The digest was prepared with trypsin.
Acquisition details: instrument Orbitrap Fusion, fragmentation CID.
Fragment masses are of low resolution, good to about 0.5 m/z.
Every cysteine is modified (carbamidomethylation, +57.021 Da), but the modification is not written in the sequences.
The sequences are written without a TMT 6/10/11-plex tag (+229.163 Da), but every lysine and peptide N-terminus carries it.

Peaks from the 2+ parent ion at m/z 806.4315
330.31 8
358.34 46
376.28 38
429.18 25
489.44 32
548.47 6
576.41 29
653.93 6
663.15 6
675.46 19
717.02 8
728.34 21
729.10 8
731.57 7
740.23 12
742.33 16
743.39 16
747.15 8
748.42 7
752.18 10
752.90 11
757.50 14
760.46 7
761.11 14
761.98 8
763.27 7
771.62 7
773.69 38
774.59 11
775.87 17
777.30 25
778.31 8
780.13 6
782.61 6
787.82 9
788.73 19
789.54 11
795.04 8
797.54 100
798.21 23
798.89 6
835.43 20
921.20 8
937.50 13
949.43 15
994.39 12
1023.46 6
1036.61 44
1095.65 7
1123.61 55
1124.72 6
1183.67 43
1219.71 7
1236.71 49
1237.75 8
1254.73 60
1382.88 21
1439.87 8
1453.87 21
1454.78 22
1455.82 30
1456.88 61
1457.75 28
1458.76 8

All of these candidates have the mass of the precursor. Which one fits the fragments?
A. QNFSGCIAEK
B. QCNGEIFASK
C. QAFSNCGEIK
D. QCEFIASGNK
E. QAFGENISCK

The answer is QAFSNCGEIK, option C.

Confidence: 99%
Peak identities:
- 376.28: y1
- 489.44: y2
- 675.46: y4
- 835.43: y5
- 949.43: y6
- 1036.61: y7
- 1183.67: y8
- 1254.73: y9
- 358.34: b1
- 576.41: b3
- 937.50: b6
- 994.39: b7
- 1123.61: b8
- 1236.71: b9
- 760.46: b5-NH3
- 1219.71: b9-NH3
- 330.31: a1
- 548.47: a3
- 1095.65: a8
- 797.54: p-H2O++
- 1124.72: b8 isotope